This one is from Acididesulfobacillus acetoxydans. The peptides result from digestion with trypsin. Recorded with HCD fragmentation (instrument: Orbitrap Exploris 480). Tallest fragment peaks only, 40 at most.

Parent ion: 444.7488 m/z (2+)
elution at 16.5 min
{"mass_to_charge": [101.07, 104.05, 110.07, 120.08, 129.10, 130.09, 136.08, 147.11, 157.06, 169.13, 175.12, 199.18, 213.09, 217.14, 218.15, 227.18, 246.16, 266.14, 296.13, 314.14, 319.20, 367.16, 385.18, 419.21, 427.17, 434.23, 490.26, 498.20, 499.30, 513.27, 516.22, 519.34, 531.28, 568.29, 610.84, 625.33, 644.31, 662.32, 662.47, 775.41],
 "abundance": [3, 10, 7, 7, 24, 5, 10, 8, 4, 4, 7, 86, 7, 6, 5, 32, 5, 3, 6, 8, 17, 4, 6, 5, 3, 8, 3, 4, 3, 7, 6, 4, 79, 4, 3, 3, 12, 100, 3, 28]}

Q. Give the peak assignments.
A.
147.11 y1
218.15 y2
319.20 y3
434.23 y4
531.28 y5
266.14 y5²⁺
662.32 y6
775.41 y7
227.18 b2
129.10 y1-H2O
130.09 y1-NH3
513.27 y5-H2O
644.31 y6-H2O
199.18 a2
213.09 PD internal
296.13 PDT-H2O internal
314.14 PDT internal
385.18 PDTA internal
104.05 Imm-M

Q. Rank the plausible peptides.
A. IIMPDTAK (confidence 0.99)

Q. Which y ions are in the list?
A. y1, y2, y3, y4, y5, y6 and y7.